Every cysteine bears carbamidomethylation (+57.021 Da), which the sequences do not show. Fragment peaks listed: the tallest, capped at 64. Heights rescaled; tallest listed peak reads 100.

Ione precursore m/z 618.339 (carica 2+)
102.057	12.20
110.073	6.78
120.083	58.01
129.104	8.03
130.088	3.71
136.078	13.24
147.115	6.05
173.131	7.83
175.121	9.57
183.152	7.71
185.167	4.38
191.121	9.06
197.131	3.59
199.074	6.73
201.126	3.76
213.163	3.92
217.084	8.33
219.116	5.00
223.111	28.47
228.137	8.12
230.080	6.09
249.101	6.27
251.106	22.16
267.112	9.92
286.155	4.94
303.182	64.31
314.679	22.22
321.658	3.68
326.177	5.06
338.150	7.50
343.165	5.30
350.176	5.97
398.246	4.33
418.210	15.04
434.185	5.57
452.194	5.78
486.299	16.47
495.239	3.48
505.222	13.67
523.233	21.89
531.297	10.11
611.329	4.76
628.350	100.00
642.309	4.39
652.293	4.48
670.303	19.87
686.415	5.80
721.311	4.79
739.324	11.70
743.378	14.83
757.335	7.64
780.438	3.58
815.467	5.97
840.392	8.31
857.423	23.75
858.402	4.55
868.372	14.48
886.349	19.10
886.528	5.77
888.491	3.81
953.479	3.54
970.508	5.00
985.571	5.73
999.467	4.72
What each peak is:
* 223.111 = a2
* 251.106 = b2
* 486.299 = y4
* 136.078 = Imm-Y
* 102.057 = Imm-E
* 129.104 = y1-H2O
* 147.115 = y1
* 350.176 = b3
* 815.467 = y7
* 686.415 = y6
* 985.571 = y9
* 130.088 = y1-NH3
Ranking: {"SYVAESLPIEK": "90%"}
Modified residues: none
Theoretical neutral mass: 1234.6445 Da
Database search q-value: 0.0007
Order not shown by the fragments: S1-Y2, S6-L7, P8-E10
Likely also present: EHANAFSELNDPIDQR (3+, m/z 619.30): y1 175.121, b2 267.112, y2 303.182, b3 338.150, y3 418.210, b4 452.194, b5 523.233, y4 531.297, y5 628.350, b6 670.303, y6 743.378, b7 757.335, y7 857.423, y8 970.508, b9 999.467

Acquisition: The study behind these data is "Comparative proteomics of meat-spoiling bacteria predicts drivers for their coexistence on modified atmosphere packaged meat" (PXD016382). Experimental condition: material: bacterial cells; medium: meat simulation medium; time: exponential growth phase. The protease here was trypsin. MS/MS on Q Exactive HF-X, fragmentation by HCD.